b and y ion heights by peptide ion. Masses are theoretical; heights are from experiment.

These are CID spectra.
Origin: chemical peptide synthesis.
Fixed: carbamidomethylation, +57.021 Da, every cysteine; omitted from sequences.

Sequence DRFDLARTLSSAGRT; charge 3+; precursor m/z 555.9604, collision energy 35
167.098	1	y3++
210.106	1	b3++
246.132	1	y5++
272.135	4	b2
276.167	1	y2
324.161	2	b5++
333.188	2	y3
346.190	1	y7++
404.225	6	y4
419.204	11	b3
437.730	15	b7++
488.254	3	b8++
491.257	12	y5
510.283	16	y10++
534.231	64	b4
544.796	21	b9++
566.825	100	y11++
578.289	18	y6
588.312	7	b10++
624.339	11	y12++
631.828	8	b11++
647.315	13	b5
667.347	11	b12++
691.373	9	y7
695.857	10	b13++
697.873	42	y13++
718.352	7	b6
792.421	15	y8
874.453	1	b7
948.522	1	y9
975.501	1	b8
1019.559	1	y10
1088.585	1	b9

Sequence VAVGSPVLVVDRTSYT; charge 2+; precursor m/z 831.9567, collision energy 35
270.181	2	b3
283.129	4	y2
327.203	2	b4
370.161	2	y3
414.235	7	b5
471.209	2	y4
511.287	3	b6
527.282	1	y9++
596.856	2	b12++
610.356	7	b7
625.343	10	y11++
627.310	12	y5
647.380	3	b13++
668.859	5	y12++
690.896	6	b14++
697.370	6	y13++
723.440	53	b8
742.337	30	y6
746.904	42	y14++
772.428	100	b15++
782.422	4	y15++
822.508	34	b9
841.405	54	y7
921.577	12	b10
940.473	36	y8
1036.604	8	b11
1053.557	24	y9
1152.626	5	y10
1192.705	9	b12
1249.679	75	y11
1293.753	10	b13
1336.711	9	y12
1380.785	14	b14
1393.732	18	y13
1492.801	3	y14
1543.848	1	b15
1563.838	1	y15

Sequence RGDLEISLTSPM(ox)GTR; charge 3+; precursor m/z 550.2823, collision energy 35
167.098	1	y3++
175.119	1	y1
214.130	1	b2
221.624	1	b4++
240.615	1	y4++
276.167	1	y2
286.145	1	b5++
289.142	14	y5++
329.157	1	b3
333.188	21	y3
342.687	3	b6++
383.182	11	y7++
386.203	12	b7++
439.724	8	y8++
442.745	17	b8++
480.223	4	y4
483.240	11	y9++
493.269	54	b9++
536.785	23	b10++
539.782	6	y10++
571.283	17	b5
577.276	100	y5
585.312	2	b11++
604.303	2	y11++
658.829	7	b12++
660.845	1	y12++
664.308	54	y6
684.367	19	b6
687.340	6	b13++
718.359	2	y13++
737.864	6	b14++
746.869	1	y14++
765.356	65	y7
771.400	18	b7
878.440	4	y8
884.484	14	b8
965.472	2	y9
985.531	5	b9
1072.563	4	b10
1207.599	1	y11

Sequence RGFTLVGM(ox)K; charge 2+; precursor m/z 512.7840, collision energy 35
147.113	3	y1
214.130	1	b2
231.627	1	b4++
288.169	3	b5++
294.148	9	y2
337.703	1	b6++
351.170	39	y3
361.198	3	b3
366.214	10	b7++
439.731	2	b8++
450.238	14	y4
462.246	7	b4
563.322	3	y5
575.330	26	b5
664.370	2	y6
674.398	100	b6
731.420	44	b7
811.438	2	y7
868.460	8	y8
878.455	42	b8

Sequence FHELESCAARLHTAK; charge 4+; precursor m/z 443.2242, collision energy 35
143.071	1	b2++
147.113	4	y1
160.102	1	y3++
190.452	1	y5+++
207.592	1	b3++
218.150	2	y2
242.485	3	y6+++
264.134	1	b4++
266.164	1	y7+++
285.135	27	b2
285.174	27	y5++
289.843	5	y8+++
319.198	9	y3
328.656	16	b5++
343.187	17	y9+++
363.224	11	y6++
372.172	62	b6++
372.198	62	y10+++
398.743	32	y7++
401.185	3	b10+++
414.177	15	b3
415.212	7	y11+++
438.880	1	b11+++
452.187	2	b7++
452.907	3	y12+++
456.257	2	y4
484.566	25	b12+++
495.921	4	y13+++
514.277	54	y9++
518.249	3	b13+++
523.224	2	b9++
527.261	22	b4
541.607	11	y14+++
541.928	11	b14+++
557.793	100	y10++
569.341	3	y5
601.275	7	b10++
622.314	12	y11++
656.304	23	b5
725.442	4	y6
726.346	3	b12++
743.336	5	b6
743.378	5	y13++
796.479	1	y7
812.388	1	b14++
903.367	1	b7
1027.547	1	y9

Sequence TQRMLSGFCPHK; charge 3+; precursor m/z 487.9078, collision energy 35
147.113	10	y1
191.116	1	y3++
230.114	11	b2
259.131	9	b4++
271.131	15	y4++
284.172	16	y2
315.673	16	b5++
344.665	31	y5++
359.189	17	b6++
373.176	53	y6++
381.224	61	y3
386.215	23	b3
387.700	14	b7++
416.692	73	y7++
461.234	25	b8++
473.234	36	y8++
517.255	30	b4
538.754	3	y9++
541.250	68	b9++
541.255	68	y4
589.776	4	b10++
616.805	100	y10++
630.339	53	b5
658.305	94	b11++
680.834	30	y11++
688.324	34	y5
717.371	28	b6
745.345	67	y6
774.393	26	b7
832.377	63	y7
921.461	15	b8
945.461	2	y8
1076.502	1	y9
1081.492	5	b9

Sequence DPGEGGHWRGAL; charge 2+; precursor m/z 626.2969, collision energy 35
203.139	1	y2
213.087	1	b2
260.160	1	y3
270.108	1	b3
370.204	1	y6++
399.151	2	b4
416.262	1	y4
427.225	1	y8++
456.173	1	b5
491.746	1	y9++
496.720	2	b9++
513.194	1	b6
520.257	10	y10++
525.231	1	b10++
560.750	8	b11++
568.783	100	y11++
602.341	2	y5
650.253	1	b7
739.400	1	y6
796.421	1	y7
836.332	1	b8
853.443	5	y8
982.485	1	y9
992.433	1	b9
1039.507	1	y10
1049.455	1	b10
1120.492	1	b11
1136.560	1	y11

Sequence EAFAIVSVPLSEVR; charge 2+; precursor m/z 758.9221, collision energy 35
274.187	1	y2
348.155	2	b3
403.230	2	y3
419.193	5	b4
490.262	2	y4
493.287	1	y9++
532.277	14	b5
549.830	1	y10++
585.348	1	y11++
603.346	3	y5
631.345	21	b6
658.882	3	y12++
694.401	1	y13++
700.399	100	y6
718.377	11	b7
799.467	52	y7
817.445	12	b8
886.499	41	y8
914.498	1	b9
985.568	42	y9
1027.582	1	b10
1098.652	8	y10
1114.614	1	b11
1169.689	3	y11
1243.657	1	b12
1316.757	1	y12
1342.725	1	b13

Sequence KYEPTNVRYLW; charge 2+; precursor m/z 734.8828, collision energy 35
205.097	1	y1
292.166	6	b2
310.158	1	b5++
318.181	2	y2
367.179	1	b6++
421.208	19	b3
476.256	1	y7++
481.245	1	y3
494.764	3	b8++
518.261	1	b4
524.782	11	y8++
576.296	4	b9++
589.304	1	y9++
619.309	17	b5
632.838	56	b10++
637.346	10	y4
670.835	6	y10++
736.414	1	y5
832.420	4	b7
850.457	5	y6
951.505	3	y7
988.521	4	b8
1048.557	100	y8
1151.584	1	b9
1177.600	29	y9
1264.668	10	b10
1340.663	29	y10

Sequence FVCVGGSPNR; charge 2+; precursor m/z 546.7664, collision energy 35
175.119	1	y1
247.144	17	b2
289.162	1	y2
386.215	21	y3
407.175	49	b3
423.698	77	y8++
473.232	15	y9++
473.247	15	y4
506.243	35	b4
530.268	32	y5
563.265	13	b5
587.290	100	y6
620.286	8	b6
686.358	45	y7
707.318	11	b7
804.371	1	b8
846.389	67	y8
918.414	3	b9
945.457	1	y9

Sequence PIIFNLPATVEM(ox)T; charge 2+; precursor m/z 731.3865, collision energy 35
211.144	1	b2
267.101	5	y2
324.228	4	b3
396.144	15	y3
471.297	4	b4
495.212	9	y4
585.340	10	b5
596.260	21	y5
667.297	10	y6
698.424	100	b6
764.349	94	y7
795.476	2	b7
866.513	20	b8
877.434	9	y8
967.561	15	b9
991.477	5	y9
1066.630	33	b10
1138.545	9	y10
1195.672	14	b11
1251.629	1	y11
1342.708	1	b12
1364.713	1	y12

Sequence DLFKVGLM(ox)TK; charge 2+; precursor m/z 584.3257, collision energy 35
229.118	19	b2
248.160	6	y2
283.154	1	y5++
302.179	1	b5++
376.187	21	b3
387.231	1	b7++
395.196	9	y3
396.736	15	y7++
460.749	1	b8++
470.270	56	y8++
504.282	11	b4
508.280	8	y4
511.273	1	b9++
526.812	42	y9++
565.301	98	y5
603.350	35	b5
660.372	5	b6
664.370	100	y6
773.456	6	b7
792.465	46	y7
920.491	6	b8
939.533	23	y8
1021.539	4	b9

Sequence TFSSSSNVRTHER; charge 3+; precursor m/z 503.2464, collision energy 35
175.119	1	y1
221.114	21	y3++
249.123	14	b2
271.638	1	y4++
304.162	1	y2
336.155	1	b3
349.688	1	y5++
399.222	1	y6++
423.187	1	b4
441.220	1	y3
456.244	1	y7++
499.760	1	y8++
510.219	1	b5
534.259	1	b10++
542.268	1	y4
543.276	5	y9++
586.792	8	y10++
597.251	1	b6
602.789	1	b11++
630.308	100	y11++
667.310	1	b12++
703.842	1	y12++
711.294	1	b7
797.438	1	y6
810.363	1	b8
911.481	1	y7
998.513	1	y8
1067.512	1	b10
1085.545	1	y9